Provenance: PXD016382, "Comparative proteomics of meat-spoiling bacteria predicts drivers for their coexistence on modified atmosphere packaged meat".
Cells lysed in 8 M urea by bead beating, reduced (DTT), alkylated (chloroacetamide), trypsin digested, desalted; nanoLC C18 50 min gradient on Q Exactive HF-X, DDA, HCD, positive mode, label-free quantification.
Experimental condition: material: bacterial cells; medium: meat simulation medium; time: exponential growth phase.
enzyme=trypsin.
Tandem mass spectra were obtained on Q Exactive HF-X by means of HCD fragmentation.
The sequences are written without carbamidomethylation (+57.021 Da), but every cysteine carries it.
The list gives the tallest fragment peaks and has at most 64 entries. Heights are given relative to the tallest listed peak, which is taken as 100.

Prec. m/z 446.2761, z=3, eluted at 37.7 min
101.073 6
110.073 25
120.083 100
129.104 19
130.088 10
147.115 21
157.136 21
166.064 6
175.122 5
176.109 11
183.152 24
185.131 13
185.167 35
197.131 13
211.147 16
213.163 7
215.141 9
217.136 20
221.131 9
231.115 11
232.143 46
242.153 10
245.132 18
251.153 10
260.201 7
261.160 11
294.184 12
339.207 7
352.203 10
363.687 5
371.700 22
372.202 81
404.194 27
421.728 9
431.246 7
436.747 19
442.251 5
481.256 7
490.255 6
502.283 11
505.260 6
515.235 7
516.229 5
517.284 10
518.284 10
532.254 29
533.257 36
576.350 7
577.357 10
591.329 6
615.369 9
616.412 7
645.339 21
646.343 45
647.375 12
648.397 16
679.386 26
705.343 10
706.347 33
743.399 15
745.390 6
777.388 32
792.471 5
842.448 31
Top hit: AADKHVVLGVLSK, 50%; else ALKAGKHVVTANK, 5%
Different peptides fit this precursor.
Precursor neutral mass: 1335.806 Da
Ions assigned (first sequence):
101.073 6 none
110.073 25 Imm-H
120.083 100 none
129.104 19 none
130.088 10 y(1)-17
147.115 21 y(1)
157.136 21 none
166.064 6 none
175.122 5 none
176.109 11 none
183.152 24 none
185.131 13 none
185.167 35 none
197.131 13 none
211.147 16 none
213.163 7 none
215.141 9 y(4)-17(2+)
217.136 20 none
221.131 9 none
231.115 11 none
232.143 46 none
242.153 10 none
245.132 18 none
251.153 10 none
260.201 7 none
261.160 11 none
294.184 12 none
339.207 7 none
352.203 10 b(7)-18(2+)
363.687 5 none
371.700 22 none
372.202 81 none
404.194 27 none
421.728 9 none
431.246 7 none
436.747 19 none
442.251 5 none
481.256 7 none
490.255 6 none
502.283 11 none
505.260 6 b(5)-18
515.235 7 none
516.229 5 none
517.284 10 none
518.284 10 none
532.254 29 none
533.257 36 none
576.350 7 none
577.357 10 none
591.329 6 none
615.369 9 none
616.412 7 y(6)
645.339 21 none
646.343 45 none
647.375 12 none
648.397 16 none
679.386 26 none
705.343 10 none
706.347 33 none
743.399 15 none
745.390 6 none
777.388 32 none
792.471 5 none
842.448 31 none